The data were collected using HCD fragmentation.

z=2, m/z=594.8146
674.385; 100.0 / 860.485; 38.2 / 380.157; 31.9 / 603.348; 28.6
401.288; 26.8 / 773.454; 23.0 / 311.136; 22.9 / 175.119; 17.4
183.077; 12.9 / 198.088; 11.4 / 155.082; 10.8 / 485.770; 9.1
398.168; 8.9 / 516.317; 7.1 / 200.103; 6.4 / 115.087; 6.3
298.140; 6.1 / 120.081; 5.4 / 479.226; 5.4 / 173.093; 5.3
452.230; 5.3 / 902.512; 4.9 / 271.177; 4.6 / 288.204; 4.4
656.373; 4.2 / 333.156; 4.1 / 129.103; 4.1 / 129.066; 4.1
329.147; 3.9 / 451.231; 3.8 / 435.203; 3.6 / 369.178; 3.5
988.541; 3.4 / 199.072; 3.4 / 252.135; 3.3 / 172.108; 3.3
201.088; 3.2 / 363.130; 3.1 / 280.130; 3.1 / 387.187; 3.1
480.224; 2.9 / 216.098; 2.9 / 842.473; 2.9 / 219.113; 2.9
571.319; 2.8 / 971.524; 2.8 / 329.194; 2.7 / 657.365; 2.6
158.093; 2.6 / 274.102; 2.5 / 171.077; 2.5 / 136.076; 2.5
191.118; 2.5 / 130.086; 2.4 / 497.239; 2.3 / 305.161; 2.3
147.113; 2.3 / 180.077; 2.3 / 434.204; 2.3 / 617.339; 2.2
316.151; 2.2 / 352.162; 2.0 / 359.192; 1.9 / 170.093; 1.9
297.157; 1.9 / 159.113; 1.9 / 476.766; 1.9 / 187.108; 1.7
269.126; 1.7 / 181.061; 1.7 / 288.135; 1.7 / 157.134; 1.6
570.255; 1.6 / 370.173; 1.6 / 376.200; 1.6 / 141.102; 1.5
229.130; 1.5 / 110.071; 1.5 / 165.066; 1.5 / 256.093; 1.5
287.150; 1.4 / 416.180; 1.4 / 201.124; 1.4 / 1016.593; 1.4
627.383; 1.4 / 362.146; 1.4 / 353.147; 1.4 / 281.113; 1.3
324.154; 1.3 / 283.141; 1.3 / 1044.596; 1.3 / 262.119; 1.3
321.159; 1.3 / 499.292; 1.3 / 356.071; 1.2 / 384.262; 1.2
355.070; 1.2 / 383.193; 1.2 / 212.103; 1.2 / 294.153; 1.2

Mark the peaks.
158.093 y1-17; 159.113 SV-28 internal; 172.108 AQ-28 internal; 173.093 a2; 175.119 y1; 183.077 b2-18; 187.108 SV internal; 198.088 QS-18 internal; 200.103 AQ internal; 201.088 b2; 216.098 QS internal; 256.093 ASD-18 internal; 271.177 y2-17; 274.102 ASD internal; 288.204 y2; 298.140 SDI-18 internal; 311.136 b3-18; 316.151 SDI internal; 329.147 b3; 384.262 y3-17; 387.187 ASDI internal; 398.168 b4-18; 401.288 y3; 416.180 b4; 485.770 y9-18^2+; 497.239 b5-18; 499.292 y4-17; 516.317 y4; 603.348 y5; 656.373 y6-18; 674.385 y6; 773.454 y7; 842.473 y8-18; 860.485 y8; 971.524 y9-17; 988.541 y9

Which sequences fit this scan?
EAQSVASDILR
Certainty: 99%